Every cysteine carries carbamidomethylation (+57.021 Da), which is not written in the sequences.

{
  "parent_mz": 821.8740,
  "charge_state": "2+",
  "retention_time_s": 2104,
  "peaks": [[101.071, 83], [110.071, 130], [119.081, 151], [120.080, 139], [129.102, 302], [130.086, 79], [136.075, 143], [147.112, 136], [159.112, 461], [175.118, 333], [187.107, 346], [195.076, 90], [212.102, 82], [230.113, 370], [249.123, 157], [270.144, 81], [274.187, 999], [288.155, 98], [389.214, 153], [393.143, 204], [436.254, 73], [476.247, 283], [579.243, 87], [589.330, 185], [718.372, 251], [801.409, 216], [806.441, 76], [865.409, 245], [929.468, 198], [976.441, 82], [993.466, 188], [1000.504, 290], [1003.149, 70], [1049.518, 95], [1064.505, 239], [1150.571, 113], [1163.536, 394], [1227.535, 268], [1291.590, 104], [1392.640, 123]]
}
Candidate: SVTQM[Dioxidation]AQM[Oxidation]ELSDVR - highly likely, 90%
Molecular formula: C64H111N19O27S2
Mass error: -0.2 ppm
Bond coverage: 12 of 13
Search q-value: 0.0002
Measured neutral mass: 1641.733 Da
Order taken from the database: S1-V2
What each peak is: 101.071 immonium Q; 159.112 a2; 175.118 y1; 187.107 b2; 212.102 int TQ-H2O; 230.113 int TQ; 270.144 b3-H2O; 274.187 y2; 288.155 b3; 389.214 y3; 393.143 int TQM[Dioxidation]; 476.247 y4; 579.243 b5; 589.330 y5; 718.372 y6; 801.409 y7-CH4SO; 865.409 y7; 929.468 y8-CH4SO; 976.441 y8-NH3; 993.466 y8; 1000.504 y9-CH4SO; 1064.505 y9; 1163.536 y10-CH4SO; 1227.535 y10; 1291.590 y11-CH4SO; 1392.640 y12-CH4SO

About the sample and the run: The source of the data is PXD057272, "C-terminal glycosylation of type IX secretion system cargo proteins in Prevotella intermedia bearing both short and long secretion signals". Derived from Prevotella intermedia ATCC 25611 = DSM 20706. The sample: strain: ATCC 25611; medium: brain-heart infusion and tryptic soy broth with hemin, vitamin K and cysteine; time: 24 h growth. Peptides were generated by digestion with trypsin. MS used: Orbitrap Fusion Lumos.